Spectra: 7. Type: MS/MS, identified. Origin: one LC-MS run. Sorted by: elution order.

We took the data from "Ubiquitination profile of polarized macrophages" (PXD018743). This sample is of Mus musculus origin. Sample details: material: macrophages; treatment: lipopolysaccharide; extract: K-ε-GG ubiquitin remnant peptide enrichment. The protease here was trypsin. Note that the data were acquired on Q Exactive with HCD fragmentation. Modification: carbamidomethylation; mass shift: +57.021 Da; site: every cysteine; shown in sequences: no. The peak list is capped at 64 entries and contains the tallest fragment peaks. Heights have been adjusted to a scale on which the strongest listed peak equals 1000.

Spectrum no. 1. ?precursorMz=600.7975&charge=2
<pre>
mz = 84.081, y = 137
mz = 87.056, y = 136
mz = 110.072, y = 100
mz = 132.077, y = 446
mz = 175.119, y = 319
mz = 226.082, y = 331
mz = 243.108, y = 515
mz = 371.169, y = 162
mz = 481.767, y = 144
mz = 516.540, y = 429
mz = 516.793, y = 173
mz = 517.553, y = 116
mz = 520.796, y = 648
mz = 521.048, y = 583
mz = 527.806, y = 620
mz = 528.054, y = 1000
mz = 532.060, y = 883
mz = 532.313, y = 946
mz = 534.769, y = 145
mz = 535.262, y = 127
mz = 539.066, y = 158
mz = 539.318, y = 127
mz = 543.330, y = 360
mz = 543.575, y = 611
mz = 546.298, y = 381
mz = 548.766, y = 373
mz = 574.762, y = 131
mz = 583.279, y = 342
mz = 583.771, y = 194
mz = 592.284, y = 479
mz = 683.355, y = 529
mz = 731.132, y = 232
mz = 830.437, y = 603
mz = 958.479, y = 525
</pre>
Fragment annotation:
y1 175.12
y3 546.30
y4 683.36
y5 830.44
y6 958.48
b2 243.11
b3 371.17
y7-H2O^2 534.77
y7-NH3^2 535.26
b2-NH3 226.08
a1 87.06
p-NH3^2 592.28
imm(H) 110.07
Proposed peptide: NQQFHK[+114.0429]ER, 99%
Mods: a diglycine remnant of ubiquitin on K6
Chemical formula: C50H77N19O16
Taxon: Mus musculus

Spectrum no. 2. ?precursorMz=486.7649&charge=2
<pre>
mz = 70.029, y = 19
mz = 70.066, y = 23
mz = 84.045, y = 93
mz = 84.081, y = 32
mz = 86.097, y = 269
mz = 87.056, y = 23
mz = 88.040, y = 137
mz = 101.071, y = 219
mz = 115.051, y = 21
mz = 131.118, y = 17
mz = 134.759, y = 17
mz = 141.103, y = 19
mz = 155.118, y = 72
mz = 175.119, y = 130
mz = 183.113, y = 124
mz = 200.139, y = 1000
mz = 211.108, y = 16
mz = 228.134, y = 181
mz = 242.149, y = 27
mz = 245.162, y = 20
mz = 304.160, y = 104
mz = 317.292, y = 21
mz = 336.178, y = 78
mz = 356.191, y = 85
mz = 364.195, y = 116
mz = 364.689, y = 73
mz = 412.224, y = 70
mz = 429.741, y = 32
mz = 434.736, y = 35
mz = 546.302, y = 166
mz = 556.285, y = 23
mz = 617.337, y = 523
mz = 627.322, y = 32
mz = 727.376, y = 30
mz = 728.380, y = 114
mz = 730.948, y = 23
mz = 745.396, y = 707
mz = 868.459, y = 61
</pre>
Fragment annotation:
y1 175.12
y2 304.16
y3 546.30
y4 617.34
y5 745.40
y6^2 429.74
b2 228.13
b3 356.19
y5-H2O 727.38
y5-NH3 728.38
y5-H2O^2 364.20
y5-NH3^2 364.69
b2-NH3 211.11
a1 87.06
a2 200.14
internal LQ 242.15
imm(E-H2O) 84.05
imm(L/I) 86.10
imm(Q) 101.07
Proposed peptide: NLQAK[+114.0429]ER, 99%
Mods: a diglycine remnant of ubiquitin on K5
Chemical formula: C39H69N15O14
Taxon: Mus musculus

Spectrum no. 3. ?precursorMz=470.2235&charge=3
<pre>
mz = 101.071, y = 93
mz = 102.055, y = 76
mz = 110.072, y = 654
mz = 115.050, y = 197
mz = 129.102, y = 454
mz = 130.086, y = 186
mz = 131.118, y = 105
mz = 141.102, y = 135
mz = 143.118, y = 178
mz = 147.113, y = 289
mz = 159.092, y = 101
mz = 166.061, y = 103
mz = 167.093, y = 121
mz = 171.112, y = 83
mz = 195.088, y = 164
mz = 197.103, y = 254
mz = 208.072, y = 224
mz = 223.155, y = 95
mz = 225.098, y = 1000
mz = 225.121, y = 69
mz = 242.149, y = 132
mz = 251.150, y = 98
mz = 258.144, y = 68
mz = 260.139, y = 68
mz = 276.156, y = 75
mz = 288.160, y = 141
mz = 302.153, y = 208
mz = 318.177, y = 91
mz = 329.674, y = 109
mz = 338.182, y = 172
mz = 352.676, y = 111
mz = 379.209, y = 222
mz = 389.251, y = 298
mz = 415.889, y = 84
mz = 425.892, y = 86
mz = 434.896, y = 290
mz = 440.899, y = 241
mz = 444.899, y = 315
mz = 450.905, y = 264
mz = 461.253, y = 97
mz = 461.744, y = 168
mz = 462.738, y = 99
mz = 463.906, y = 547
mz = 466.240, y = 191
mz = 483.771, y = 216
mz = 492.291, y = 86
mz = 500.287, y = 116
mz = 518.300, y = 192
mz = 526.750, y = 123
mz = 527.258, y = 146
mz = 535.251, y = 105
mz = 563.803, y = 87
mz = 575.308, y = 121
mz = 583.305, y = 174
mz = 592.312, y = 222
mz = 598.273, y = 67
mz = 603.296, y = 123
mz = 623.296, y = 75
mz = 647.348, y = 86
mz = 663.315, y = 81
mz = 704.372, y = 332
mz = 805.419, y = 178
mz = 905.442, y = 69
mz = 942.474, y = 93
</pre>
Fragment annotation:
y1 147.11
y2 276.16
y4 535.25
y5 663.32
y6 905.44
y7^2 526.75
b2 171.11
y1-H2O 129.10
y1-NH3 130.09
a2 143.12
a3 258.14
imm(Q) 101.07
imm(E) 102.06
Proposed peptide: VADAM[+15.9949]K[+114.0429]QMQEK, 90%
Mods: oxidation on M5 and a diglycine remnant of ubiquitin on K6
Chemical formula: C56H97N17O21S2
Taxon: Mus musculus

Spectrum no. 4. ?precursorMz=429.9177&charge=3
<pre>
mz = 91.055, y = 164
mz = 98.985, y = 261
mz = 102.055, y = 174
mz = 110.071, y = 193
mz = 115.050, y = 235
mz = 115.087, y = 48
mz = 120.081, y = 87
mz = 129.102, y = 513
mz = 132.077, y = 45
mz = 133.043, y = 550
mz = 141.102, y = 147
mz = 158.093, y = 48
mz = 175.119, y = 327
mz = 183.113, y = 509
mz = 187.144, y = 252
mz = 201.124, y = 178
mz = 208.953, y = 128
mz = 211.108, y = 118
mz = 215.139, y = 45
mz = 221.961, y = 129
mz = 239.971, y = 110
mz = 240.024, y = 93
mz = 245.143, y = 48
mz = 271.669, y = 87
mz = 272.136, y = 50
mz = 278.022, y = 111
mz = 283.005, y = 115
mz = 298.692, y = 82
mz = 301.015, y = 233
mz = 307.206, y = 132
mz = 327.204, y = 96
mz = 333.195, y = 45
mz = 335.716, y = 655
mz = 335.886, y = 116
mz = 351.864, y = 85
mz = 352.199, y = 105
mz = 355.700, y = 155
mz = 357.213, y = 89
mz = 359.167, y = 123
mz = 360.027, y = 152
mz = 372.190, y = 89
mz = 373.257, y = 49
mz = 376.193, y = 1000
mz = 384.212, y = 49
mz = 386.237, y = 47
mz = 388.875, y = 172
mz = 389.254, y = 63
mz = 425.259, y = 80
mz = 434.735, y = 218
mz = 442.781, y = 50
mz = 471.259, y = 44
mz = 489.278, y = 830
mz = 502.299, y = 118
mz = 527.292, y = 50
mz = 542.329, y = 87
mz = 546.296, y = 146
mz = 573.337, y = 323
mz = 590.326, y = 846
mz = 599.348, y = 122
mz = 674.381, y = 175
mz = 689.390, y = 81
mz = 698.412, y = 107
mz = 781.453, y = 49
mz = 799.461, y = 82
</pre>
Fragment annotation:
y1 175.12
y3 376.19
y4 489.28
y4^2 245.14
y5 590.33
y6 689.39
b3 357.21
b4 599.35
b5 698.41
b6 799.46
y1-NH3 158.09
y2-NH3 272.14
y3-NH3 359.17
y4-H2O 471.26
b6-H2O 781.45
imm(E) 102.06
Proposed peptide: KVEK[+114.0429]VTISNR, 99%
Mods: a diglycine remnant of ubiquitin on K4
Chemical formula: C54H98N18O18
Taxon: Mus musculus

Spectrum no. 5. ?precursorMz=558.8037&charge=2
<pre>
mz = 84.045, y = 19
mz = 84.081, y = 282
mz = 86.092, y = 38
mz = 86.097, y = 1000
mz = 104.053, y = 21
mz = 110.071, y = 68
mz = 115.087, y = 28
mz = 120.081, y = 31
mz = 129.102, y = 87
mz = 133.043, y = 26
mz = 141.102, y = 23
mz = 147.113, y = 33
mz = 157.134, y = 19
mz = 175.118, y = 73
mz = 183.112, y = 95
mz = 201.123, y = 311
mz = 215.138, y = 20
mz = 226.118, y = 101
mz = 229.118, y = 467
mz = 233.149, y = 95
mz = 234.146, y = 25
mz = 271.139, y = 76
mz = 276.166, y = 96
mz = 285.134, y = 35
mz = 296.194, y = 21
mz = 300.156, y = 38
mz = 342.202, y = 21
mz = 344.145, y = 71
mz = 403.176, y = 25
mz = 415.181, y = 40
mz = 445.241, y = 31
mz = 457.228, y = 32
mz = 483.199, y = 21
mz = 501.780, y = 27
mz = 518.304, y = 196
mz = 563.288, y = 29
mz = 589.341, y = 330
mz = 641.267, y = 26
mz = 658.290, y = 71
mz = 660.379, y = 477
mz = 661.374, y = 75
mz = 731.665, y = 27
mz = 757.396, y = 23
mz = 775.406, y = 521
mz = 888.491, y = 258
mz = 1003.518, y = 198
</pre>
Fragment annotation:
y1 175.12
y2 276.17
y3 518.30
y4 589.34
y5 660.38
y6 775.41
y7 888.49
y8 1003.52
b2 229.12
b3 342.20
b4 457.23
y6-H2O 757.40
a2 201.12
internal LDA 300.16
internal DLD 344.15
internal DLDA 415.18
imm(L/I) 86.10
Proposed peptide: LDLDAAK[+114.0429]TR, 99%
Mods: a diglycine remnant of ubiquitin on K7
Chemical formula: C46H81N15O17
Taxon: Mus musculus

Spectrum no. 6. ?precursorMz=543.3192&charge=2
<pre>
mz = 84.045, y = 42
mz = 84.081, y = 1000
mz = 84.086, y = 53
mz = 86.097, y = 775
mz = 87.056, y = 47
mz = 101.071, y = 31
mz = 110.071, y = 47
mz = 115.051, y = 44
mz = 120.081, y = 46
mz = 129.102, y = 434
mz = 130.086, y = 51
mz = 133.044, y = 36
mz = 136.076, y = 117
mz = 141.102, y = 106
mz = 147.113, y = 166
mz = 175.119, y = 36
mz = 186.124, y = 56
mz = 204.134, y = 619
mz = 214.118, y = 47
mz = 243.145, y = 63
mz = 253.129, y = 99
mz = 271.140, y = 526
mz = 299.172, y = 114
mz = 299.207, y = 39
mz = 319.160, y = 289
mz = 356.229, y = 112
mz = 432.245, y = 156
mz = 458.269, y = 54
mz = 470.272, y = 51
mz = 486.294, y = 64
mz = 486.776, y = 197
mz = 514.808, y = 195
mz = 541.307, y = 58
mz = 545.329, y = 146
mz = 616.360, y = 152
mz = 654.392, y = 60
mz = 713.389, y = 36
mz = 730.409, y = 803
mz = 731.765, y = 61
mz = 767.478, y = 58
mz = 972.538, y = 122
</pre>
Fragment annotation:
y1 147.11
y2 204.13
y3 319.16
y4 432.25
y5 545.33
y6 616.36
y7 730.41
y8 972.54
y8^2 486.78
b2 356.23
b3 470.27
b4 541.31
b5 654.39
b6 767.48
y1-H2O 129.10
y1-NH3 130.09
y2-H2O 186.12
y7-NH3 713.39
internal NAL 299.17
imm(K-NH3) 84.08
imm(L/I) 86.10
imm(N) 87.06
Proposed peptide: LK[+114.0429]NALLDGK, 99%
Mods: a diglycine remnant of ubiquitin on K2
Chemical formula: C47H84N14O15
Taxon: Mus musculus

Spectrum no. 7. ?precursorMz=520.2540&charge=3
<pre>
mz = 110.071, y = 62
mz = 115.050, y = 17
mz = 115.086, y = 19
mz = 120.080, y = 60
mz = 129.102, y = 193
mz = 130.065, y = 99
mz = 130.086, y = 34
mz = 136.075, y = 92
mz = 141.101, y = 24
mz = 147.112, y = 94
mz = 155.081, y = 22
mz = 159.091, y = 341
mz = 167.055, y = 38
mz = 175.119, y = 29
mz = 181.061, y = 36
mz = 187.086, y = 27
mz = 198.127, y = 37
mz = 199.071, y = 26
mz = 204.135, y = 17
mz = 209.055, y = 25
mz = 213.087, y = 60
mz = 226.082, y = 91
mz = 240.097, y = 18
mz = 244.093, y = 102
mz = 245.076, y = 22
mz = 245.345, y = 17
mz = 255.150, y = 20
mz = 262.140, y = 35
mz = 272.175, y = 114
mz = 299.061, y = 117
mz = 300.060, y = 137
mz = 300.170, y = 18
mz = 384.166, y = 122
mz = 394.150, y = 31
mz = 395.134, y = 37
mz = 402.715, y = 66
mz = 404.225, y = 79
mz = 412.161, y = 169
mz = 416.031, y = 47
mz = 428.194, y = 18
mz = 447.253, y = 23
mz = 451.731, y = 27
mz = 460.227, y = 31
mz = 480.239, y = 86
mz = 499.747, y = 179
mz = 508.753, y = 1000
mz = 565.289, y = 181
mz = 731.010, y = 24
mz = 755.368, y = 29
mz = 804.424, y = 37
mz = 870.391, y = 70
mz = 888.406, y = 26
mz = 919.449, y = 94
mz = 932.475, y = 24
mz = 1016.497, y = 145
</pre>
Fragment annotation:
y1 147.11
y2 262.14
y4 447.25
y6 804.42
y6^2 402.72
y7 919.45
y7^2 460.23
y8 1016.50
y8^2 508.75
y9^2 565.29
b2 244.09
y1-H2O 129.10
y1-NH3 130.09
y8-H2O^2 499.75
b2-H2O 226.08
b3-H2O 412.16
internal PD 213.09
internal WL-CO 272.18
internal WL 300.17
internal PDDK[+114.0429]GK 755.37
imm(W) 159.09
Proposed peptide: ENWLPDDK[+114.0429]GKDK, 90% or ENWLPDDKGK[+114.0429]DK, 5%
Same sequence; the site is what is uncertain.
Mods: a diglycine remnant of ubiquitin on K8
Chemical formula: C67H103N19O24
Taxon: Mus musculus